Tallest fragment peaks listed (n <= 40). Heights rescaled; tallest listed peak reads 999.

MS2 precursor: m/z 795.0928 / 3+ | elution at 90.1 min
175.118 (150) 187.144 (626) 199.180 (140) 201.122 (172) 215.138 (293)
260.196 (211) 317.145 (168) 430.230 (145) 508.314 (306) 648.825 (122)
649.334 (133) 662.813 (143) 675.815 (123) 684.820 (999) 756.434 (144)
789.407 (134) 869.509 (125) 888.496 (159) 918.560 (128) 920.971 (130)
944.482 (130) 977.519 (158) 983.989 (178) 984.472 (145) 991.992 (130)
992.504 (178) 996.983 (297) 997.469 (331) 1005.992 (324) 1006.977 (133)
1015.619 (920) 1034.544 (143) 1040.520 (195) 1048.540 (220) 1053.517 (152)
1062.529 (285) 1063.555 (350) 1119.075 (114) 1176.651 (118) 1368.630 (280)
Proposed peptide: TSQIILDLSFPDPPVTFTLIK plus a potassium ion in place of a proton (+37.956 Da), site not determined [low, 40%]
Assignments: 187.144 (y3^2+) | 260.196 (y2) | 317.145 (b3) | 430.230 (b4) | 508.314 (y9^2+) | 789.407 (p-NH3^3+) | 918.560 (y8) | 920.971 (y16^2+) | 977.519 (y17^2+) | 1015.619 (y9) | 1368.630 (b12)

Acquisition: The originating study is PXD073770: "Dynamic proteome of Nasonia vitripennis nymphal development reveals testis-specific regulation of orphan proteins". Material from Nasonia vitripennis was analysed. Proteins were cut into peptides with trypsin. Spectra were acquired on Q Exactive HF.